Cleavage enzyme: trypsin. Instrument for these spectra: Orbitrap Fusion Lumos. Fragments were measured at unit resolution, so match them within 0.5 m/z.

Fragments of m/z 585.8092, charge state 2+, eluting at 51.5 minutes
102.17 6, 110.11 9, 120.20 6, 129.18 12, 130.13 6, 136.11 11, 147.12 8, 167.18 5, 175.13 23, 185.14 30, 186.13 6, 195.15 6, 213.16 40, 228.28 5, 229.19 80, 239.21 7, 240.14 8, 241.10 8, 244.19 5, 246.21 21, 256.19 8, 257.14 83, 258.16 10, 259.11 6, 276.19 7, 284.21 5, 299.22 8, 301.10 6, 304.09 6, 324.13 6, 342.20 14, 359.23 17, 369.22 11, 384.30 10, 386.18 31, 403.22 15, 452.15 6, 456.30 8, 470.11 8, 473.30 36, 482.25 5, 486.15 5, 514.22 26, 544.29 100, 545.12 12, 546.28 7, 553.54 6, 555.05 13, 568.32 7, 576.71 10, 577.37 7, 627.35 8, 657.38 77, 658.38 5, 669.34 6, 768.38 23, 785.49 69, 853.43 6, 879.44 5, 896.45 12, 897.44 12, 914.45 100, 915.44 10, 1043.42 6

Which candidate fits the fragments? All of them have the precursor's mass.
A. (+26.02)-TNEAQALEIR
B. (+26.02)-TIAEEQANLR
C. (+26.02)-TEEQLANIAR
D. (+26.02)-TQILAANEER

Best fit: C

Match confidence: probable, 85%
Peak annotations:
175.13 y(1)
246.21 y(2)
359.23 y(3)
473.30 y(4)
544.29 y(5)
657.38 y(6)
785.49 y(7)
914.45 y(8)
257.14 b(2)
386.18 b(3)
514.22 b(4)
627.35 b(5)
342.20 y(3)-NH3
456.30 y(4)-NH3
768.38 y(7)-NH3
896.45 y(8)-H2O
239.21 b(2)-H2O
240.14 b(2)-NH3
229.19 a(2)
486.15 a(4)
576.71 precursor-H2O 2+
545.12 y(5) isotope
658.38 y(6) isotope
915.44 y(8) isotope